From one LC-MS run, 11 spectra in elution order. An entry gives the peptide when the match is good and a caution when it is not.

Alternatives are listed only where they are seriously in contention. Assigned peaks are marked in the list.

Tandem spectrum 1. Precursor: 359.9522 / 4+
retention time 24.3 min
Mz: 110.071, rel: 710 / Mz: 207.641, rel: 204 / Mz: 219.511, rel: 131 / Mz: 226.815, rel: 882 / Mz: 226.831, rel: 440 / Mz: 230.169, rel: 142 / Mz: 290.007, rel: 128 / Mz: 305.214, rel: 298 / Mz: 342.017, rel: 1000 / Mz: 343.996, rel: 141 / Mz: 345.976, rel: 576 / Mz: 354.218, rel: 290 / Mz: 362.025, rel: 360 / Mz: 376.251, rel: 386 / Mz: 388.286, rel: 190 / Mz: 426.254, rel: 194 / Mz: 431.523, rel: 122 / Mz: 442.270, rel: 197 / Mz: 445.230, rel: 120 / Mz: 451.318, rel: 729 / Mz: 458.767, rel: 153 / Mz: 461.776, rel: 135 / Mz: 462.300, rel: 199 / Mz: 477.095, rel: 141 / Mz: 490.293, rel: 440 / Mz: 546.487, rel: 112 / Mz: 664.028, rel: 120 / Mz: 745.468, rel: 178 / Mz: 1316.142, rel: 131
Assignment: no confident match
Observed mass: 1435.780 Da

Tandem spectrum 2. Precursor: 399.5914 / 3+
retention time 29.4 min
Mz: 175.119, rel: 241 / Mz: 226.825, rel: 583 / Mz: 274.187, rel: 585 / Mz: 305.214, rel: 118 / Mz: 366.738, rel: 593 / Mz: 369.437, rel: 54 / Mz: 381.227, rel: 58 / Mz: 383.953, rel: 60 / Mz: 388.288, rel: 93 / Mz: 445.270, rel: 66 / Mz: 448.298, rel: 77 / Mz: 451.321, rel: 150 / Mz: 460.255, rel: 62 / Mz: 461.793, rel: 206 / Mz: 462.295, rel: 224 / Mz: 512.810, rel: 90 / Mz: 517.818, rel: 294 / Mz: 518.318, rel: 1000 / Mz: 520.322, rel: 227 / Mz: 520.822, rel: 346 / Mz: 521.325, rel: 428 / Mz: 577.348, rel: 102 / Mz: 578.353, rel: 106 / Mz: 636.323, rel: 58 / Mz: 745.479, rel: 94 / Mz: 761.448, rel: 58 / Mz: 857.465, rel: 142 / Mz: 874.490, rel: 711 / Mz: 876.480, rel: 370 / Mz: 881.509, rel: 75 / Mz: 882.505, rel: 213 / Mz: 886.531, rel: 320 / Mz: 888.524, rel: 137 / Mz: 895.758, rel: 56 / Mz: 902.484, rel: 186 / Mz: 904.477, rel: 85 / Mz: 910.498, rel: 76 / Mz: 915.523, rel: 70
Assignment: unknown
Observed mass: 1195.752 Da

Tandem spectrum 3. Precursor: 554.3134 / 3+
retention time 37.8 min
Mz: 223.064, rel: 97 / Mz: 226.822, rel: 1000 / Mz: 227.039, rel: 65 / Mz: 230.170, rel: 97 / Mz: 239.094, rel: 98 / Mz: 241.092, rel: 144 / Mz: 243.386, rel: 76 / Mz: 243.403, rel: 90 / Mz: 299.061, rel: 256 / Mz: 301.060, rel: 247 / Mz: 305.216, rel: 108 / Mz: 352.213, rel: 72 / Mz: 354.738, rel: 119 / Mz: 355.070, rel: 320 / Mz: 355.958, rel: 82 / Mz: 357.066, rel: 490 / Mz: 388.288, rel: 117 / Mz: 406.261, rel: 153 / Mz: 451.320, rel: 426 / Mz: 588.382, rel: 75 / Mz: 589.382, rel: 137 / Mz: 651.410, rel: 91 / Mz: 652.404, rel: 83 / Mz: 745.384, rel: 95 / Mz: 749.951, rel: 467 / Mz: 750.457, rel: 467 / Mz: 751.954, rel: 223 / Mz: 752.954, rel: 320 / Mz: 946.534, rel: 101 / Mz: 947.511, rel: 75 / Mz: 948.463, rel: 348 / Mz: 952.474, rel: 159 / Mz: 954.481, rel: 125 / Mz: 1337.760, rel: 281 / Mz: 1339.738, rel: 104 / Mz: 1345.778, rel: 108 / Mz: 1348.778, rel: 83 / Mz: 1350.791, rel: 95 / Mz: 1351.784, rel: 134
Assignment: no confident match
Observed mass: 1659.918 Da

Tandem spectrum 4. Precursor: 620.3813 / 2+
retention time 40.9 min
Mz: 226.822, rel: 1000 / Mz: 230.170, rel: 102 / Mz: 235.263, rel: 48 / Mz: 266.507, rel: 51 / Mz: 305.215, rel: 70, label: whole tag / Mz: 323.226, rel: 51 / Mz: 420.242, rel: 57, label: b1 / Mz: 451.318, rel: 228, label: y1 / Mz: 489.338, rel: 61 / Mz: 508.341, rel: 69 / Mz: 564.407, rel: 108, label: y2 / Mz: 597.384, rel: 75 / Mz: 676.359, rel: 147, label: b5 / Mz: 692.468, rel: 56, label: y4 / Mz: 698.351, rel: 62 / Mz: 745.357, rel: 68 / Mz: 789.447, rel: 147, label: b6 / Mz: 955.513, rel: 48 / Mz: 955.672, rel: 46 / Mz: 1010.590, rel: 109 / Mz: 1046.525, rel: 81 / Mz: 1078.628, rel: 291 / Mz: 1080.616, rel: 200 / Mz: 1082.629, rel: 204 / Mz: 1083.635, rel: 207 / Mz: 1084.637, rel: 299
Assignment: [TMTpro]-DAGGAIK[TMTpro], probability 65%; else something else, probability 35%
Observed mass: 1238.748 Da

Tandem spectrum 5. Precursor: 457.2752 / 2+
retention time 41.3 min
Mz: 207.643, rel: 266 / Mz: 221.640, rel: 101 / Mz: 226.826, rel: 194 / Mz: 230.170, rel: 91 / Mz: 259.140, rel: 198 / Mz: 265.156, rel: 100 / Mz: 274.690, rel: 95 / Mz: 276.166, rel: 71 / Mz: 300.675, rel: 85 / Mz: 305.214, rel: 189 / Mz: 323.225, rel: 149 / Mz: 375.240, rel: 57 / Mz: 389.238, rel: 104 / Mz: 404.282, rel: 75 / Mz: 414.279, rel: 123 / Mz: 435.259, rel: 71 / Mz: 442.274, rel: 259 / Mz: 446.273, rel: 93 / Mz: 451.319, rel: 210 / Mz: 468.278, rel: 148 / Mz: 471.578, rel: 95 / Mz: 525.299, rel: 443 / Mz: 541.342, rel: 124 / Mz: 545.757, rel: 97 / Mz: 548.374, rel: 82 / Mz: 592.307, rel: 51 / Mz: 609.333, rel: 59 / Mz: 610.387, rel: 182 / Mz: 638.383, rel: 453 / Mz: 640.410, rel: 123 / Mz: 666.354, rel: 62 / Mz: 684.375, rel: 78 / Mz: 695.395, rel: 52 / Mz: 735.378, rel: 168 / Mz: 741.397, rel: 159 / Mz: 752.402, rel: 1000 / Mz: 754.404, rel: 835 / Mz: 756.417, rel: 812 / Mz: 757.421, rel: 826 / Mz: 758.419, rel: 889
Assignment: unidentified
Observed mass: 912.536 Da

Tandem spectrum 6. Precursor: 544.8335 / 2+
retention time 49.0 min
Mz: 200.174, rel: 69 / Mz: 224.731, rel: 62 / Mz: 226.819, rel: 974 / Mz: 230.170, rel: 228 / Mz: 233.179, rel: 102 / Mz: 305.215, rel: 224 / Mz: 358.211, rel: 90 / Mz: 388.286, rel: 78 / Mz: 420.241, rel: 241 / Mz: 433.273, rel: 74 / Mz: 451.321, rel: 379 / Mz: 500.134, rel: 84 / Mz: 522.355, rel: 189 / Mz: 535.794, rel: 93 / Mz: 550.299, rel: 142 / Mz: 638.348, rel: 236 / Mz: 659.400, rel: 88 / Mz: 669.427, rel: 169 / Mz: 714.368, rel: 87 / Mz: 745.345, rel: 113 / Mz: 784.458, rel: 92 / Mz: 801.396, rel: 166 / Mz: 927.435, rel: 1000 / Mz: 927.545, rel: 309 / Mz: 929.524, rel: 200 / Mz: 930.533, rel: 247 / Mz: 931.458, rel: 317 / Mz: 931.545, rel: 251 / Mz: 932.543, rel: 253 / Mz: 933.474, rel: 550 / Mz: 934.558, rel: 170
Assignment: none found
Observed mass: 1087.652 Da

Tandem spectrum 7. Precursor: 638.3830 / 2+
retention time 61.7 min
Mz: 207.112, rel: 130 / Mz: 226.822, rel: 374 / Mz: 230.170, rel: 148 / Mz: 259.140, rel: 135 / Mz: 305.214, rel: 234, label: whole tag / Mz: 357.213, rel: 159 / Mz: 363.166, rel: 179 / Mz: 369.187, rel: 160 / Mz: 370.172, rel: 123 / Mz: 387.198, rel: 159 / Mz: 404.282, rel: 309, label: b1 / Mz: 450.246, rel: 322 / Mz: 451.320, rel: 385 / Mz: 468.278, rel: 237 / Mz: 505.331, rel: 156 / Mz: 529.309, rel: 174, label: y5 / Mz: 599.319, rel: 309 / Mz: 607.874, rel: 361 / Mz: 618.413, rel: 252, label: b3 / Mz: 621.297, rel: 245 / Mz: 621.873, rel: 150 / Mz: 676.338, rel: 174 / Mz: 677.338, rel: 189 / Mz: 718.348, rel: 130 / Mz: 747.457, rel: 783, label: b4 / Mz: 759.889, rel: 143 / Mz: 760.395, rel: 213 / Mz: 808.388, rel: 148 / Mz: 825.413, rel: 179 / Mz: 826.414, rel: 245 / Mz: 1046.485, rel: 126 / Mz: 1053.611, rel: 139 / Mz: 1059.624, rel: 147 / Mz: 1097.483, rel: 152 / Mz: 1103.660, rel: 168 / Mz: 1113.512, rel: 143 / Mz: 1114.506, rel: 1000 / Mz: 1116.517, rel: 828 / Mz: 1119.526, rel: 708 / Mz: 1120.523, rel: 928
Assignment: [TMTpro]-VLTESGIPR, probability 35%; else something else, probability 65%
Observed mass: 1274.751 Da

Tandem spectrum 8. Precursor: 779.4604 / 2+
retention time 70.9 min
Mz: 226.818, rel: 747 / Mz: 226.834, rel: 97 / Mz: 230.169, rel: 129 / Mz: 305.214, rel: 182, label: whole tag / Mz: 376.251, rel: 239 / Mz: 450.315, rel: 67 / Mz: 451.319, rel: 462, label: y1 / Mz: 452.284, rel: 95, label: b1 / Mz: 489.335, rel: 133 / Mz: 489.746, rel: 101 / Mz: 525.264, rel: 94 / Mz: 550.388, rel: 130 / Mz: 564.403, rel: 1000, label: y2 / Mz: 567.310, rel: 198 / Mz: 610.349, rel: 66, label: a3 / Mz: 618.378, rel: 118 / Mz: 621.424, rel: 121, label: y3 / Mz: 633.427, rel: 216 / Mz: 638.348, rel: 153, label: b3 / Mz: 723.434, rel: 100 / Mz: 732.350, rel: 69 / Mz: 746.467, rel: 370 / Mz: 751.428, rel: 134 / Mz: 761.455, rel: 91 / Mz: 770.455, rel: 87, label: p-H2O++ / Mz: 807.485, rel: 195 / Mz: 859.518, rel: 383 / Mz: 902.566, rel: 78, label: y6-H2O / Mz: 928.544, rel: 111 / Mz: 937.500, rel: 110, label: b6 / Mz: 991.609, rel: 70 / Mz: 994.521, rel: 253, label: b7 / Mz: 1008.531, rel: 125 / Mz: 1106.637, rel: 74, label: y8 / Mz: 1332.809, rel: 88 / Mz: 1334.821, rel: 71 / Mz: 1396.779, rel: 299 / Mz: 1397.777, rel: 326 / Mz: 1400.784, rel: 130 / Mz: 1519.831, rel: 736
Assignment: [TMTpro]-FEGAVEGLK[TMTpro], probability 65%; else something else, probability 35%
Observed mass: 1556.906 Da

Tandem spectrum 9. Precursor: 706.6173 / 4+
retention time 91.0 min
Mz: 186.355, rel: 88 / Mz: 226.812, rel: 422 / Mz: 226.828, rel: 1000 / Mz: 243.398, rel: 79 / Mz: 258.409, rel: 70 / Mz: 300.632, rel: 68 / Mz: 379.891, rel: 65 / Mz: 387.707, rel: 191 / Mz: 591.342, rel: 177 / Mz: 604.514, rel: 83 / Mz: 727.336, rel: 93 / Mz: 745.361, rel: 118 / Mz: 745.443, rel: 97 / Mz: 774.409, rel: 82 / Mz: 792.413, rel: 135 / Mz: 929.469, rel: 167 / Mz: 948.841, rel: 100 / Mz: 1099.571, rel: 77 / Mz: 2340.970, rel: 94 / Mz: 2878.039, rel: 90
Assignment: none found
Observed mass: 2822.440 Da

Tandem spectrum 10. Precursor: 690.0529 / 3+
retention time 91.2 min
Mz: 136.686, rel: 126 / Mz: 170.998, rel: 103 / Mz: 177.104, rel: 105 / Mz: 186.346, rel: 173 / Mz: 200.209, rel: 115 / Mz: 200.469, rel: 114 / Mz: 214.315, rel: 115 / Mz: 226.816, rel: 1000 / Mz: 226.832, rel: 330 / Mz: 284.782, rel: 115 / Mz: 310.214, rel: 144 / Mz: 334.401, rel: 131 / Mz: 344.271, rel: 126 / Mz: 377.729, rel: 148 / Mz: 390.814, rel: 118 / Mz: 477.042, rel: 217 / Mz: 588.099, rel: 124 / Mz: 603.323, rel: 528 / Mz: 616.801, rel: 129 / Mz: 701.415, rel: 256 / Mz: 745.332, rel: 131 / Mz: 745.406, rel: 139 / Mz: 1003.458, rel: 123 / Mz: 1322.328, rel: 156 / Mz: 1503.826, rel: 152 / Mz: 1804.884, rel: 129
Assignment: none found
Observed mass: 2067.137 Da

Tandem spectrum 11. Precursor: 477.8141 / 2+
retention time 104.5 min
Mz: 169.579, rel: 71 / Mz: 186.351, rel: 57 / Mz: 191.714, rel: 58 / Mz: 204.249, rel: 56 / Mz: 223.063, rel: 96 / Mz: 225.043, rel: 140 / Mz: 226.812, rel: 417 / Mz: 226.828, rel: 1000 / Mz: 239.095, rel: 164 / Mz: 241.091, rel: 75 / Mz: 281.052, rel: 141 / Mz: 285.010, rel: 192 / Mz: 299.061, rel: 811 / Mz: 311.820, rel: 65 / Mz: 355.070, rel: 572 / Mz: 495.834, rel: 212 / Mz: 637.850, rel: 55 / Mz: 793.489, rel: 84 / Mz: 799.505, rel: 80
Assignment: no reliable match
Observed mass: 953.614 Da

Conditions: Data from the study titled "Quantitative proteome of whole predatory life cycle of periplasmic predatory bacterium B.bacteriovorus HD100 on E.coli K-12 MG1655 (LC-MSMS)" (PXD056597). The sample derives from Bdellovibrio bacteriovorus HD100. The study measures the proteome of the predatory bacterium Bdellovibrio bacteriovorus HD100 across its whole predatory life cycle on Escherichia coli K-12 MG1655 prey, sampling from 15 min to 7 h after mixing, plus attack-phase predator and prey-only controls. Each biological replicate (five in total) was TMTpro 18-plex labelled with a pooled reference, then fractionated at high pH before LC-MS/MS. Experimental condition: strain: HD100 and K-12 MG1655; material: cell pellet; genotype: wild type; medium: Ca/HEPES buffer. Digested with trypsin. Instrument: Orbitrap Fusion Lumos.